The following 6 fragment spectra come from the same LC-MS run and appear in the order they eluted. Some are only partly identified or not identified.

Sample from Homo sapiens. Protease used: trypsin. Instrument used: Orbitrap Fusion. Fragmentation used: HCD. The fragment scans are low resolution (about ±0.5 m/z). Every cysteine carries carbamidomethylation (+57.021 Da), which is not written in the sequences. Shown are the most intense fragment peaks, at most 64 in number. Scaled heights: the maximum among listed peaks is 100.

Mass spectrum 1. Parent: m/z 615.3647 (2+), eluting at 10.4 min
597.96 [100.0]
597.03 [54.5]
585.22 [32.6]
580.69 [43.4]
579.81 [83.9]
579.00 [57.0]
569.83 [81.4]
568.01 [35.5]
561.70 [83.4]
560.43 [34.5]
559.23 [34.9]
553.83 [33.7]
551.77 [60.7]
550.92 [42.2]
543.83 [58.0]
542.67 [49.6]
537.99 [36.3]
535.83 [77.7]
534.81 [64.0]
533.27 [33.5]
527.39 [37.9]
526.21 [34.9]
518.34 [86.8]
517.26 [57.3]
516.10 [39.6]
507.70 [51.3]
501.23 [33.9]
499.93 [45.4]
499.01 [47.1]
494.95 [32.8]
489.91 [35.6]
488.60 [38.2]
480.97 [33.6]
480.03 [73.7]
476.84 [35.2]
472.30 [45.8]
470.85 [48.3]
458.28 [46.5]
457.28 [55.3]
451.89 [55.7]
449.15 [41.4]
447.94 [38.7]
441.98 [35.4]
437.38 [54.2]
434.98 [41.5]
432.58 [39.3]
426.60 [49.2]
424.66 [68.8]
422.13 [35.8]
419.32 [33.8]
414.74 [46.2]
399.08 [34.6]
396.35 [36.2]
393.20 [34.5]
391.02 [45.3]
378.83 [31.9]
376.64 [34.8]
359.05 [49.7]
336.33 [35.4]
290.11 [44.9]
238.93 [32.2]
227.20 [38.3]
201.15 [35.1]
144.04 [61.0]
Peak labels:
290.11	y2
Candidate peptides:
1. EIQKVTKLDR, probability 0.50
2. something unlisted, probability 0.50

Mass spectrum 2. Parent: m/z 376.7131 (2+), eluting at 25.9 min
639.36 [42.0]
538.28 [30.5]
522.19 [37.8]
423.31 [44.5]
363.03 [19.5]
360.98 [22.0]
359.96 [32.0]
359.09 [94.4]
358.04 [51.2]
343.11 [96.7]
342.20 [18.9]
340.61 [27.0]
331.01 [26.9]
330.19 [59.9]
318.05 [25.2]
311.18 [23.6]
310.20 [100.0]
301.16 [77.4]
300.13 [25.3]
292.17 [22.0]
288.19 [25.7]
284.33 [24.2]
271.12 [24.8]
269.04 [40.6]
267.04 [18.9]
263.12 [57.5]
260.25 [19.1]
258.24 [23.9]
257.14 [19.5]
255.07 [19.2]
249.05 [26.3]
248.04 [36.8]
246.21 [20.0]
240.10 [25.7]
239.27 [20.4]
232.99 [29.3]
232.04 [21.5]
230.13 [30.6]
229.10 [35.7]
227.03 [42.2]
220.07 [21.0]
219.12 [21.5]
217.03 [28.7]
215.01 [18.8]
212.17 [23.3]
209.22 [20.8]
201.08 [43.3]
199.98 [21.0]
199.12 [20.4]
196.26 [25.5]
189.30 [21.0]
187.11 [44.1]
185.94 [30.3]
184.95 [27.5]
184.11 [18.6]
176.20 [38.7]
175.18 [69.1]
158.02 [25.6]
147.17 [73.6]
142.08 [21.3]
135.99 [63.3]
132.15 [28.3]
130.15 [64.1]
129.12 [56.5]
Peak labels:
132.15	y1
135.99	Imm-Y
201.08	b2
232.99	y2
300.13	b3
639.36	y6
Candidate peptides:
1. ISVYGTL, probability 0.90

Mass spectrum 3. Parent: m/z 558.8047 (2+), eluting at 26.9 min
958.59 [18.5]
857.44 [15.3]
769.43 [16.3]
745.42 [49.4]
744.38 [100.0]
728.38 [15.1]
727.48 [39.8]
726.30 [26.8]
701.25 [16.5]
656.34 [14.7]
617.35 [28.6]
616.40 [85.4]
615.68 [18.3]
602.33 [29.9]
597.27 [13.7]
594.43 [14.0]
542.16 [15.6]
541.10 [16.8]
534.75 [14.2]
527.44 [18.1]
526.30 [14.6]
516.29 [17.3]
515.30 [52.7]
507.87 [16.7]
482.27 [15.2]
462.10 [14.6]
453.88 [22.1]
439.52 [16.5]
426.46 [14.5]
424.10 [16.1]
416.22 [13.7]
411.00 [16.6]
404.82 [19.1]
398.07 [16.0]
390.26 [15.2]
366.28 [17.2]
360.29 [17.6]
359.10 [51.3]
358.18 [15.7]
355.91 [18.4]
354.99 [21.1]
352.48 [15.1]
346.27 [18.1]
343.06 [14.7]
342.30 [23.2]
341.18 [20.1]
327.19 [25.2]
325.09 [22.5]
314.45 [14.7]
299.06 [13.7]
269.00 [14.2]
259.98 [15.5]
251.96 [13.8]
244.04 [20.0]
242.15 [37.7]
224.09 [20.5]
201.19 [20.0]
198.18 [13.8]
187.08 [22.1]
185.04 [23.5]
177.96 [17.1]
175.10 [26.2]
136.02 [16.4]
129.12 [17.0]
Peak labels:
129.12	y1-H2O
242.15	y2-H2O
358.18	a3
366.28	y6(2+)
416.22	y3
515.30	y4
516.29	y4 M+1
602.33	y5 or b5
701.25	b6
857.44	b7
Candidate peptides:
1. QEQESVRLK, probability 0.60
2. something unlisted, probability 0.40

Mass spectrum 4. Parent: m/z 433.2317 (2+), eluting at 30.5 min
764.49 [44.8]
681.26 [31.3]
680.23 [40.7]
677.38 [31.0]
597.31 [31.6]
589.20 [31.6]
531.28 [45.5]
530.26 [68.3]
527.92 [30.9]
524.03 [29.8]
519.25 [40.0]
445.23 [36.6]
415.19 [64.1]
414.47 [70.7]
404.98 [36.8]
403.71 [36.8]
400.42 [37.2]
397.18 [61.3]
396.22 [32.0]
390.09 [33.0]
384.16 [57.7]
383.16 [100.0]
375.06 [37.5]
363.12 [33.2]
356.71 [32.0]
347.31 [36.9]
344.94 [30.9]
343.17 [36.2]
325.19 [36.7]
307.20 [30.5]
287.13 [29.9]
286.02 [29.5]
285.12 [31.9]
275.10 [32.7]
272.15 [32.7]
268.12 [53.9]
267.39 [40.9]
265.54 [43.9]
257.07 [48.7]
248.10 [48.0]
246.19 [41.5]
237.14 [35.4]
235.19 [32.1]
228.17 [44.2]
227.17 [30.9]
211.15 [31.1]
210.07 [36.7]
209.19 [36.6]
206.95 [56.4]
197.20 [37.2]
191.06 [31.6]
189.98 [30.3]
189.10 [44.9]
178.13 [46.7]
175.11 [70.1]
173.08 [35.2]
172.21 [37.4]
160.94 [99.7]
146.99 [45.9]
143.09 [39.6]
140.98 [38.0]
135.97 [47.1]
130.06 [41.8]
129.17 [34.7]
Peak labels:
189.10	b2
228.17	y2-H2O
246.19	y2
383.16	y3
530.26	y4
677.38	y5
764.49	y6
Candidate peptides:
1. TSFFHVK, probability 0.90

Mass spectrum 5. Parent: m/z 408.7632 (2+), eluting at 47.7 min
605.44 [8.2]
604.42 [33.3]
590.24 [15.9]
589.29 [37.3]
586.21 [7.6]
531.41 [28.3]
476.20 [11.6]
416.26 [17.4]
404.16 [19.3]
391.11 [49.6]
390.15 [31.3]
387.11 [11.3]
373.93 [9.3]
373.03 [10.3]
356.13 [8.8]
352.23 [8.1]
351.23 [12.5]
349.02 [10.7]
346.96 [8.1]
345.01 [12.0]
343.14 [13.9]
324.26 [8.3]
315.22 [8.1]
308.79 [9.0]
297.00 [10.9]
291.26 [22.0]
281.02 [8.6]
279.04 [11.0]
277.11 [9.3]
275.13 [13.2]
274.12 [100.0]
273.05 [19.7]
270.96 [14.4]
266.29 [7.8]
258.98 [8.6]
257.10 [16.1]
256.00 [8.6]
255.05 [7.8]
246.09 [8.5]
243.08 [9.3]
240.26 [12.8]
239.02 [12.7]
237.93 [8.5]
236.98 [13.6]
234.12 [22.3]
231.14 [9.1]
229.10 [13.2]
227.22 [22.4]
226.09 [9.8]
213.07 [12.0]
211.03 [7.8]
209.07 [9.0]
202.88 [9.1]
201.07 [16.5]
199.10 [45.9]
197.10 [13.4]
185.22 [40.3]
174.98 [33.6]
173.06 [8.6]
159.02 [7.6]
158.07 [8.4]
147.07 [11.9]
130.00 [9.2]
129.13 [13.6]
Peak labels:
129.13	y1-H2O
147.07	y1
185.22	a2
213.07	b2
234.12	y2
291.26	y3
404.16	y4
586.21	y6-H2O
604.42	y6
605.44	y6 M+1
Candidate peptides:
1. LVSLIGSK, probability 0.60
2. IVTVEKK, probability 0.35
More than one peptide fits the precursor and some of the fragments.

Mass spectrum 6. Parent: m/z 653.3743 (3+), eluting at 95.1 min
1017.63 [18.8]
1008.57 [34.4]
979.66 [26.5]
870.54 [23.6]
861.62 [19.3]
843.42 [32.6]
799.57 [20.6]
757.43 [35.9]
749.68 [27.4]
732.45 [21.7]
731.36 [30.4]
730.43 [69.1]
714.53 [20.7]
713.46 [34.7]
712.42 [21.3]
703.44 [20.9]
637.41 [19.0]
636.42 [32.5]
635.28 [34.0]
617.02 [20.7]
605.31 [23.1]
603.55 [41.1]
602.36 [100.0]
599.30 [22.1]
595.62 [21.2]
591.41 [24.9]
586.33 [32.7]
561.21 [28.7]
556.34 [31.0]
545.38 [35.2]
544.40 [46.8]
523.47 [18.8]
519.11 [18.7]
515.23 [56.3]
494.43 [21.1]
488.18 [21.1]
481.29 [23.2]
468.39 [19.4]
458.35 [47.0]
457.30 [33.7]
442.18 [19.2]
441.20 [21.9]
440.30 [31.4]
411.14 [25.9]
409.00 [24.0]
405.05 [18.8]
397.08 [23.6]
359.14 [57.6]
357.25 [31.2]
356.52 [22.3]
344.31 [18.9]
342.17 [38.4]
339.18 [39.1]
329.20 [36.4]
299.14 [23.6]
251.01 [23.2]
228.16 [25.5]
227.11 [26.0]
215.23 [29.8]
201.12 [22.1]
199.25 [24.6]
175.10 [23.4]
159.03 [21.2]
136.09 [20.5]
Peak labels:
136.09	Imm-Y
175.10	y1
359.14	y3
458.35	y4
515.23	y5
523.47	b5
602.36	y6
603.55	y6 M+1
730.43	y7
731.36	y7 M+1
799.57	b7
843.42	y8
870.54	b8
1017.63	y10
Candidate peptides:
1. APKLLIYAASSLQSGVPSR, probability 0.99